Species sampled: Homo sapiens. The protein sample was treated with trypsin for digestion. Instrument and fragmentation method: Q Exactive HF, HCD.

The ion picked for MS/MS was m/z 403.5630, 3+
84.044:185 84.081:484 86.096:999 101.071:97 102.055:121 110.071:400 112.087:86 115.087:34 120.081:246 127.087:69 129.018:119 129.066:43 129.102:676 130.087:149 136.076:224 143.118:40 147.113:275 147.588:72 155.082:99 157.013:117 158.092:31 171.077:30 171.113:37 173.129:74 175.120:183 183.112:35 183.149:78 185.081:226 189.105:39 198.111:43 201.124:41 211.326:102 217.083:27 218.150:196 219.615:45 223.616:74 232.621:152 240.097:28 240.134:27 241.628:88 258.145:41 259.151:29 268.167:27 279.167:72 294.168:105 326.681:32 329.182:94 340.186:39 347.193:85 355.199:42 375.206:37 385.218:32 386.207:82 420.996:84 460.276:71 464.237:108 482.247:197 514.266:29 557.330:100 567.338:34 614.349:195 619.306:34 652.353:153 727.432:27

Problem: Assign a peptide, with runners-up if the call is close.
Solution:
#1 RHTSLGPLEAK	99%

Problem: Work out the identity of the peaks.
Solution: 84.044 -> immonium E-18, 84.081 -> immonium K-17, 86.096 -> immonium L/I, 102.055 -> immonium E, 110.071 -> immonium H, 112.087 -> immonium R-17, 127.087 -> int. GP-28, 129.102 -> y1-18, 130.087 -> y1-17, 143.118 -> int. LG-28, 147.113 -> y1, 147.588 -> b2^2, 155.082 -> int. GP, 171.113 -> int. LG, 189.105 -> b3-18^2, 198.111 -> b3^2, 201.124 -> y2-17, 218.150 -> y2, 232.621 -> b4-18^2, 240.134 -> int. SLG-18, 241.628 -> b4^2, 258.145 -> int. SLG, 268.167 -> int. LGP, 279.167 -> y5^2, 294.168 -> b2, 326.681 -> b6^2, 329.182 -> y3-18, 340.186 -> int. PLE, 347.193 -> y3, 355.199 -> int. SLGP, 375.206 -> b7^2, 460.276 -> y4, 464.237 -> b4-18, 482.247 -> b4, 557.330 -> y5, 614.349 -> y6, 652.353 -> b6, 727.432 -> y7

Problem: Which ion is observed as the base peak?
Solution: The ion immonium L/I gives the peak at m/z 86.096; it corresponds to the immonium ion of leucine or isoleucine.

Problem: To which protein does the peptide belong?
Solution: Complement component C8 alpha chain (C8A, P07357), residues 469 to 479.

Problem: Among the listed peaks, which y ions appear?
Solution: y1, y2, y3, y4, y5, y6 and y7.

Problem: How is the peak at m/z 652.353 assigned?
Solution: The peak at m/z 652.353 is the ion b6, which here means the first 6 residues (RHTSLG), charge 1+.